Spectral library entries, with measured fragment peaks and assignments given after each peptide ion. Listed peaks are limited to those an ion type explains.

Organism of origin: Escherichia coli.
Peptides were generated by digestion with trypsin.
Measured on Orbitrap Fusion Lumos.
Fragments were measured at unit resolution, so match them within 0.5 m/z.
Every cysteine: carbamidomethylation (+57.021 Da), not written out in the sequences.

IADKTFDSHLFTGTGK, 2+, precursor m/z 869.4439
362.2,100.0 = y4
204.0,95.2 = y2
610.3,93.6 = y6
463.1,77.2 = y5
147.1,52.5 = y1
157.1,48.5 = a2
305.2,45.2 = y3
185.2,41.9 = b2
1209.5,32.7 = y11
611.2,31.4 = y6 iso1
529.3,29.8 = b5
723.3,29.7 = y7
511.1,27.2 = b5-H2O
1310.5,24.7 = y12
813.3,24.3 = y15 2+
How sure: near certain

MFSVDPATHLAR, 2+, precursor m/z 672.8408
765.4,100.0 = y7
251.1,49.7 = a2
175.1,26.0 = y1
120.0,23.9 = imm(F)
348.1,16.6 = b3-H2O
279.1,12.5 = b2
366.1,11.3 = b3
880.3,9.5 = y8
246.1,8.7 = y2
383.3,7.7 = y7 2+
359.2,7.4 = y3
158.1,7.3 = y1-NH3
1066.5,7.3 = y10
479.2,7.2 = y4-NH3
157.1,5.4 = y1-H2O
668.3,5.3 = y6
748.2,5.2 = b7
How sure: near certain